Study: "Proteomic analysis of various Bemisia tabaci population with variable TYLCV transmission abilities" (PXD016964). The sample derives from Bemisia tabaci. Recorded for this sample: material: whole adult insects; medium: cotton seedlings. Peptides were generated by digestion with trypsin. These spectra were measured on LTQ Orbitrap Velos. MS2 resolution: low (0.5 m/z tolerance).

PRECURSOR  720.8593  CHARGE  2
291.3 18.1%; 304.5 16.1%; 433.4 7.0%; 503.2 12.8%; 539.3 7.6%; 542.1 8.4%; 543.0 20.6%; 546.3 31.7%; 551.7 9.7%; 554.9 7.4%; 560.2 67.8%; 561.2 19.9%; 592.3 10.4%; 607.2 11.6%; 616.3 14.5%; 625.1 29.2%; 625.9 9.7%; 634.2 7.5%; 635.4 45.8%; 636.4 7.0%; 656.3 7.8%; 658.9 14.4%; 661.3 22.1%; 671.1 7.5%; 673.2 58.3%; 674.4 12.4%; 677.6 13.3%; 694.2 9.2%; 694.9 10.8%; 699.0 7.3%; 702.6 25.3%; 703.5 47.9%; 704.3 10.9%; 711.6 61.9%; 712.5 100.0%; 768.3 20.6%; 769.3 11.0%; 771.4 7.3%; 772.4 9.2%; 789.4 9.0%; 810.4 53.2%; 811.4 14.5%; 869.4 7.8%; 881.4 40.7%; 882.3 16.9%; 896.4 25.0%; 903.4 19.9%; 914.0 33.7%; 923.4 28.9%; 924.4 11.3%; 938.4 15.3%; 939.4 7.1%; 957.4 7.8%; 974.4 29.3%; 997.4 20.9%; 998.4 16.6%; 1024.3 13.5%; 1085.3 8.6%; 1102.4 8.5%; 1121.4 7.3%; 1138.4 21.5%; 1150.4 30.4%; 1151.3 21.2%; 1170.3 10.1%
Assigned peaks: 503.2 -> y5, 560.2 -> y6, 673.2 -> y7, 810.4 -> y8, 923.4 -> y9, 1024.3 -> y10, 1138.4 -> y11, 634.2 -> y12 2+, 768.3 -> b7, 881.4 -> b8, 938.4 -> b9, 1150.4 -> b11, 656.3 -> y7-NH3, 1121.4 -> y11-NH3, 711.6 -> precursor-H2O 2+, 561.2 -> y6 iso1, 769.3 -> b7 iso1, 811.4 -> y8 iso1, 882.3 -> b8 iso1, 924.4 -> y9 iso1, 939.4 -> b9 iso1, 1151.3 -> b11 iso1
Candidate: SSQNTLHLGPDGSK (99%)
Modifications: none; Calculated monoisotopic mass: 1439.7005 Da; Precursor mass error: +2.5 ppm; Share of listed intensity explained: 42%; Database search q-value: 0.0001; From protein: Uncharacterized protein (BEMITA_LOCUS9348, A0A9P0F656); Position in protein: 54-67; Taxon: Bemisia tabaci; Measured neutral mass: 1439.704 Da; Stretches of unproven order: P10-D11, G12-K14